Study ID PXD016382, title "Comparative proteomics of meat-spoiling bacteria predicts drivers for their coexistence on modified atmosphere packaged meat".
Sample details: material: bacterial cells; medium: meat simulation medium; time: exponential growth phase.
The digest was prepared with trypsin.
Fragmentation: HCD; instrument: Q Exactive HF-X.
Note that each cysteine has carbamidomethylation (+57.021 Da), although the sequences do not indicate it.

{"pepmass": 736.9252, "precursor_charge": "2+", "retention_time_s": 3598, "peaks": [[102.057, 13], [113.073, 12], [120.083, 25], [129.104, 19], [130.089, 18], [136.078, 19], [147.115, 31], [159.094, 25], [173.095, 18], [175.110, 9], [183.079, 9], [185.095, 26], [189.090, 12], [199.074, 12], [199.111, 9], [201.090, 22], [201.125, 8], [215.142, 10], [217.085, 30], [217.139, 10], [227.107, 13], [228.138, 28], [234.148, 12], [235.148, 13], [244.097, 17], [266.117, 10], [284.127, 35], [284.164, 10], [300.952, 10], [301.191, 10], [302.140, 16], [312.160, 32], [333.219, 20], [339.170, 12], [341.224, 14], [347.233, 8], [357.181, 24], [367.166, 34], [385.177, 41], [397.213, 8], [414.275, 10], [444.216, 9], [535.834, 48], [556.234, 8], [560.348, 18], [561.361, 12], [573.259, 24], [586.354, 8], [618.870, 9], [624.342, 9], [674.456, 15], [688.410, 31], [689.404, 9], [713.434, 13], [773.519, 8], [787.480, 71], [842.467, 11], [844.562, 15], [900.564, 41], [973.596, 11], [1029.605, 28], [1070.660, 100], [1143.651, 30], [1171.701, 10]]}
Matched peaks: 102.057 (a1), 129.104 (y1-H2O), 130.089 (y1-NH3), 147.115 (y1), 173.095 (a2), 183.079 (b2-H2O), 201.090 (b2), 234.148 (y2), 284.127 (b3-H2O), 302.140 (b3), 347.233 (y3), 385.177 (b4-H2O), 397.213 (int(PEAV)), 414.275 (y8-NH3^2+), 535.834 (y10^2+), 561.361 (y5), 586.354 (y11^2+), 674.456 (y6), 773.519 (y7), 844.562 (y8), 973.596 (y9), 1070.660 (y10), 1171.701 (y11)
Possible identities: {"EATTPEAVLTILSK": "very high, 99%"}
Formula: C65H113N15O23 | Calculated monoisotopic mass: 1471.8134 Da | Precursor mass error: +15.2 ppm | Explained intensity: 39% | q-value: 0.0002 | From protein: PTS mannose transporter subunit IIAB (BTBSAS_20080, A0A1D2KUG7) | Organism: Brochothrix thermosphacta
Further peaks fit a co-eluting peptide: DTLNEIVQNLSVK (2+, m/z 736.91): 217.085 (b2), 333.219 (y3), 444.216 (b4), 560.348 (y5), 573.259 (b5), 688.410 (y6), 787.480 (y7), 900.564 (y8), 1029.605 (y9), 1143.651 (y10)